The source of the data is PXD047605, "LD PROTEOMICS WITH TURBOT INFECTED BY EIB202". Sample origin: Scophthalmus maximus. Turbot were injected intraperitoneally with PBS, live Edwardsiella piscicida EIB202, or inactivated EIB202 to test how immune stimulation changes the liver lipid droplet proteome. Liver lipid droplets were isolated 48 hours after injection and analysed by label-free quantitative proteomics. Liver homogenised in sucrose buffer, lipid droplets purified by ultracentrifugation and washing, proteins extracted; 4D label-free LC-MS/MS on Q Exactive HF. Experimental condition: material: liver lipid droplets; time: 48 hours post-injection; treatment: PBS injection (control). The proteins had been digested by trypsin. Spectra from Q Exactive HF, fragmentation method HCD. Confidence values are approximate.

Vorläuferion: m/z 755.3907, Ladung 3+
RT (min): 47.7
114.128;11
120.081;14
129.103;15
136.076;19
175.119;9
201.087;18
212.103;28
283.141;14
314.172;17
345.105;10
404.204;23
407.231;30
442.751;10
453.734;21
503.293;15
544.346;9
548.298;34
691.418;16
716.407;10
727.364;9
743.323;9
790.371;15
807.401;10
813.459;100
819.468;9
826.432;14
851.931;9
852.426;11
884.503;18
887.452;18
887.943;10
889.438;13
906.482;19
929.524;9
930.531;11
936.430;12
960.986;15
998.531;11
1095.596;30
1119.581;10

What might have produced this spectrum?
EALLGN[+0.9840]AGVVEDPNAPNVQVTR - 90%

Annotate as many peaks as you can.
175.119 = y1, 503.293 = y4, 716.407 = y6, 813.459 = y7, 407.231 = y7++, 884.503 = y8, 442.751 = y8++, 998.531 = y9, 1095.596 = y10, 548.298 = y10++, 201.087 = b2, 314.172 = b3, 727.364 = b8, 826.432 = b9, 212.103 = internal PN, 283.141 = internal PNA